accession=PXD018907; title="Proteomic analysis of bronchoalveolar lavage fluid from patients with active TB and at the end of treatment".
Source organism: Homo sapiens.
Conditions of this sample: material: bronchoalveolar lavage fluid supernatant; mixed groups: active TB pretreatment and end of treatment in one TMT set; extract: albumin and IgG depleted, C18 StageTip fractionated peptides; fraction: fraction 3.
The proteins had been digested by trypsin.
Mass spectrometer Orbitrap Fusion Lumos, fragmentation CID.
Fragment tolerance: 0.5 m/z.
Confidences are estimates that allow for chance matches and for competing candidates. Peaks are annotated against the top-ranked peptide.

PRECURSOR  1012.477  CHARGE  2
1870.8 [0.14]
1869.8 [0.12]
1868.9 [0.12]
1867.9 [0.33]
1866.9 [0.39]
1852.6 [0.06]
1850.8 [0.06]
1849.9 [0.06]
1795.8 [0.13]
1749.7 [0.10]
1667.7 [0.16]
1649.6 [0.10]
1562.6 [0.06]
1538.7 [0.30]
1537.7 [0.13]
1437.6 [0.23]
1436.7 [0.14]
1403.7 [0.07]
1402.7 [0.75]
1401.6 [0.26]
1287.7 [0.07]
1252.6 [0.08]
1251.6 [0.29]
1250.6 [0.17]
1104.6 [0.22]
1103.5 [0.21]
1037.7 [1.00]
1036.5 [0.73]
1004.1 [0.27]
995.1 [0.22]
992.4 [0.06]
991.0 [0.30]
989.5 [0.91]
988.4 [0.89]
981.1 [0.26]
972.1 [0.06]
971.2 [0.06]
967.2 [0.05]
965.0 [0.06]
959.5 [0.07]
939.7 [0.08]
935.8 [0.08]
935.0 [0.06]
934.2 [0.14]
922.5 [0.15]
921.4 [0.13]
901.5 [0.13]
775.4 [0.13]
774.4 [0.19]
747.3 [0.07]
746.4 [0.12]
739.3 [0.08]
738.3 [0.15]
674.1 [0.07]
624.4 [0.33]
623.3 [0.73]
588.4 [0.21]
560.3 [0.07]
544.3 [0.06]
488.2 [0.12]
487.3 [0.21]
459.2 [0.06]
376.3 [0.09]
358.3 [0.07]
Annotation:
- y_1+ +K(tmt), 376.3
- y_3+ +C(cam)S, 623.3
- y_4+ +D, 738.3
- y_5+ +Y, 901.5
- y_6+ +S, 988.4
- y_7+ +D, 1103.5
- y_8+ +F, 1250.6
- y_9+ +W, 1436.7
- y_10+ +T, 1537.7
- b_3+ +(tmt)-GAE, 487.3
- b_4+ +T, 588.4
- b_5+ +W, 774.4
- b_6+ +F, 921.4
- b_7+ +D, 1036.5
- b_10+ +SYD, 1401.6
- y_11-NH3+, 1649.6
- a_3+, 459.2
- a_4+, 560.3
- a_5+, 746.4
- y_3+ iso1, 624.4
- y_4+ iso1, 739.3
Candidates, best first:
  (tmt)-GAETWFDSYDC(cam)SK(tmt) 99%
PTMs: a TMT 6/10/11-plex tag on the N-terminus, carbamidomethylation on C11 and a TMT 6/10/11-plex tag on K13
Chemical formula: C84[13C]8H132N18[15N]2O29S
Calculated monoisotopic mass: 2022.9399 Da
Explained intensity: 39%
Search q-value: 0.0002
Taxon: Homo sapiens
Neutral mass: 2022.939 Da
Residues whose order the peaks leave open: G1-E3, C11-S12